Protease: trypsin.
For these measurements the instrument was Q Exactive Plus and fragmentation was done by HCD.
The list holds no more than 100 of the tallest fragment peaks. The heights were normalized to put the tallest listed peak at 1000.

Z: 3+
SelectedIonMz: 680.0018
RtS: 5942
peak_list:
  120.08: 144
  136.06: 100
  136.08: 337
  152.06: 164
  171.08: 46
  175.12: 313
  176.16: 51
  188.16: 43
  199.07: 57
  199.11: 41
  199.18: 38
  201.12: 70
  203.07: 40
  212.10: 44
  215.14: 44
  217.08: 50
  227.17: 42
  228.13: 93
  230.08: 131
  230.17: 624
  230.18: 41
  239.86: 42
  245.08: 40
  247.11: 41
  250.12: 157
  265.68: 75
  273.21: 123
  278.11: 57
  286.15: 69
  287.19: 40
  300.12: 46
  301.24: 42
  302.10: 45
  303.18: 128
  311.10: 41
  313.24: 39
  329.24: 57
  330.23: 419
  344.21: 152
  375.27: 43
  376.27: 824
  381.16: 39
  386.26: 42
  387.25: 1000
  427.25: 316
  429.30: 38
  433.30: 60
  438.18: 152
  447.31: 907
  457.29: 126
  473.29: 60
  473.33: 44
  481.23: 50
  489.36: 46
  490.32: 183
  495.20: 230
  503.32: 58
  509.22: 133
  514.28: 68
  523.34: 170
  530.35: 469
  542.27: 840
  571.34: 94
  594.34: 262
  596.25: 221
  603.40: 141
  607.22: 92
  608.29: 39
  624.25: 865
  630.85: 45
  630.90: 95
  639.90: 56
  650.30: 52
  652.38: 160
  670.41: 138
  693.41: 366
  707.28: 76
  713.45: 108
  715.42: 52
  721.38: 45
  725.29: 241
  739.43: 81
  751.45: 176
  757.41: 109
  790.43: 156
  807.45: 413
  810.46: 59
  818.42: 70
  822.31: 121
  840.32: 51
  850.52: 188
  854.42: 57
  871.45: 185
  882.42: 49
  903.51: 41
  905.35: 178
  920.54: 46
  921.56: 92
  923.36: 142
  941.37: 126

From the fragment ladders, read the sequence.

The precursor m/z of 680.0018 at charge 3+ translates to a neutral mass of 2036.984 Da.

Starting from water plus a proton (19.018), the y series reads from the C-terminus:
y1 376.27: +357.25 = K(+229.16)
y2 447.31: +71.04 = A
y3 594.34: +147.03 = M(+15.99)
y4 757.41: +163.07 = Y
y5 871.45: +114.04 = N
The whole peptide (MH+) lies 1166.54 above the last y ion, matching an unread stretch

b ions: N-terminus first, starting mass one proton (1.007):
b1 344.21: +343.20 = N with the terminal +229.16
b2 495.20: +150.99 = C(+47.98)
b3 624.25: +129.05 = E
b4 725.29: +101.04 = T
b5 840.32: +115.03 = D
b6 941.37: +101.05 = T

From b 941.37, y 871.45 and the neutral mass: 226.18 = possibly L/I + L/I

That gives [+229.1629]-NC[+47.9847]ETDT<226.18>NYM[+15.9949]AK[+229.1629]; these steps do not settle the rest.

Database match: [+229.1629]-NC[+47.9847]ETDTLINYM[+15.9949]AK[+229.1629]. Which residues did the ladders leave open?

226.18: LI, 226.168 by calculation
Calculated mass 2036.980 Da; observed 2036.984 Da.

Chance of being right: 90%
Labelled peaks:
136.08 → imm Y
230.17 → intact tag
344.21 → b1
376.27 → y1
429.30 → y2-H2O
447.31 → y2
495.20 → b2
530.35 → y3-CH4SO
594.34 → y3
596.25 → a3
607.22 → b3-NH3
624.25 → b3
693.41 → y4-CH4SO
707.28 → b4-H2O
725.29 → b4
757.41 → y4
807.45 → y5-CH4SO
822.31 → b5-H2O
840.32 → b5
854.42 → y5-NH3
871.45 → y5
920.54 → y6-CH4SO
923.36 → b6-H2O
941.37 → b6